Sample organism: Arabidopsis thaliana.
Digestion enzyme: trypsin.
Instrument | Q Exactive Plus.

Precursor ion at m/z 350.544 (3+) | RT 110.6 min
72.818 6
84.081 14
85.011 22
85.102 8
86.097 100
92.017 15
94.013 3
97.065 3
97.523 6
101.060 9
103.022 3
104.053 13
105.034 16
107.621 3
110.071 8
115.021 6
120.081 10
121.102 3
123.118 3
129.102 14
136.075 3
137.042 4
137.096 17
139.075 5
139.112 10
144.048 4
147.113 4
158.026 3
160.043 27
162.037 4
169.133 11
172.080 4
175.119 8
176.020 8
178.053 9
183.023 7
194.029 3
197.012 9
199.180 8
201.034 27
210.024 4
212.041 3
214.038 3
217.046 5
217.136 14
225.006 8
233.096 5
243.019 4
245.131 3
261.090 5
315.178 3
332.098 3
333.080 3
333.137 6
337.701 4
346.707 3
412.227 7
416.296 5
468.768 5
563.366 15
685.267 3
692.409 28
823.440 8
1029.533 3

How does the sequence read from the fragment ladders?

Since the precursor at m/z 350.544 has charge 3+, its neutral mass is 1048.610 Da.

y ions in order from the C-terminus, measured from water plus a proton (19.018):
y1 175.119: +156.101 = R
y3 416.296: +241.177 = a gap that may be K + L/I (this step gives no order)
y4 563.366: +147.070 = F
y5 692.409: +129.043 = E
y6 823.440: +131.031 = M
Delta (MH+ - last y): 226.18 = tentatively L/I + L/I

These singly charged ions give only part of the sequence: [226.18 Da]MEF[241.177 Da]R.

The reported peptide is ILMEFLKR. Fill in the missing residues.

Gap 226.18 -> IL (226.168)
Gap 241.177 -> LK (241.179)
Its calculated mass is 1048.610 Da, and the precursor gives 1048.610.

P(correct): 99%
Assigned peaks: 175.119: y1+; 416.296: y3+; 563.366: y4+; 692.409: y5+; 346.707: y5++; 823.440: y6+; 412.227: y6++; 468.768: y7++; 337.701: y5-H2O++; 199.180: a2+; 84.081: imm(K-NH3); 86.097: imm(L/I); 104.053: imm(M); 120.081: imm(F)